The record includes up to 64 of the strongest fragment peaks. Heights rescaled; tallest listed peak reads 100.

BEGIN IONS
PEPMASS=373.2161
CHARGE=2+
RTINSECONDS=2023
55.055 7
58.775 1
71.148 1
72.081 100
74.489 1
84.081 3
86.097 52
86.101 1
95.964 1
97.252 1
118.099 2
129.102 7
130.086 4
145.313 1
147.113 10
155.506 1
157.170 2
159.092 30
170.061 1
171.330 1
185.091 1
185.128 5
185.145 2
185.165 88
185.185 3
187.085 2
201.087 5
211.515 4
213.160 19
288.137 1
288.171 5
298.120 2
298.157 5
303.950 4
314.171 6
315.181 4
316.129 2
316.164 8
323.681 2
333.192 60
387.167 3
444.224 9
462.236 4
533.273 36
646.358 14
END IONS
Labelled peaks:
  462.236 y4
  533.273 y5 +A
  646.358 y6 +I
  323.681 y6++
  213.160 b2 +VI
  444.224 y4-H2O
  185.165 a2
  185.128 int IA
  72.081 imm(V)
  86.097 imm(L/I)
Peptide: VIAATN(deam)R
Estimated probability: 75%
Other contenders: other (25%)

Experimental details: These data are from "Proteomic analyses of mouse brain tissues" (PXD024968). In terms of species, the sample is from Mus musculus. Digestion was done with trypsin. Instrument used: Q Exactive HF. Fragmentation used: HCD.